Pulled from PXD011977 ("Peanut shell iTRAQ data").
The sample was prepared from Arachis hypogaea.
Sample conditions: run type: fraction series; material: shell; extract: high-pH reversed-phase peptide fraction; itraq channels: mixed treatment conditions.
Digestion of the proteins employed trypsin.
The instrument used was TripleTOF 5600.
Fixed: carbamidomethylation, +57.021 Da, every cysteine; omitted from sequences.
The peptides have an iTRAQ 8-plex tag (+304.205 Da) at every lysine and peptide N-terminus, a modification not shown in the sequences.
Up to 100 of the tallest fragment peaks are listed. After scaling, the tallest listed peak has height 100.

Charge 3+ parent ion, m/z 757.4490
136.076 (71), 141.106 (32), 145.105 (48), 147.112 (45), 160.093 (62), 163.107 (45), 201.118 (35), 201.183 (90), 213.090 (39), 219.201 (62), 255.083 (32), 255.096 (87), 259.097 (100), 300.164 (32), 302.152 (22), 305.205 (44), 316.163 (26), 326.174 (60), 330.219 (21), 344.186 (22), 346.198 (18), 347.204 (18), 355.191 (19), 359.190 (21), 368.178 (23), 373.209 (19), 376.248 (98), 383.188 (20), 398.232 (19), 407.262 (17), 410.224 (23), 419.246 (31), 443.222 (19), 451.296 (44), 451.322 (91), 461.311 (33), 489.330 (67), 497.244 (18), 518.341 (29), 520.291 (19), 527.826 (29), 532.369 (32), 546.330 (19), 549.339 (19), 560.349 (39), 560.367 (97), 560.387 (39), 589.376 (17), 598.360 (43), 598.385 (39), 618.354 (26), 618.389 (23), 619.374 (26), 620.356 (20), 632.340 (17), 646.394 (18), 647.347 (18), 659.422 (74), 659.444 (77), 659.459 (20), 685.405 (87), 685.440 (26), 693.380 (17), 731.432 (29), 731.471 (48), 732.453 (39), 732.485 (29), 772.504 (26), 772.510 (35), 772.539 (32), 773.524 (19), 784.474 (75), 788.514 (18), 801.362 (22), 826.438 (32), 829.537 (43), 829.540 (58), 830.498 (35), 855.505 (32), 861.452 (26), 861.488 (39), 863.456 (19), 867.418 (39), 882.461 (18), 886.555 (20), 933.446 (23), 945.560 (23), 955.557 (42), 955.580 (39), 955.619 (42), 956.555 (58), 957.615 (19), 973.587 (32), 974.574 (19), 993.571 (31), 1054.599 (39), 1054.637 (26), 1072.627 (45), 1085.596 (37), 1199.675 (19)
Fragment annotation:
mz,ion
359.190,int TAVS
376.248,b1
451.322,y1
489.330,b2
532.369,a3
560.367,b3
598.385,y2
659.444,b4
685.405,y3
772.510,b5
784.474,y4
829.540,b6
855.505,y5
886.555,b7
955.580,b8-H2O
956.555,y6
973.587,b8
1054.637,b9-H2O
1085.596,y7
Peptide call: ALAVLGGSVIETAVSFK 0.99
Mods: only the fixed ones | Calculated mass: 2269.3507 Da | Mass error: -11.2 ppm | Matched intensity: 28% | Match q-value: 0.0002 | Neutral mass: 2269.325 Da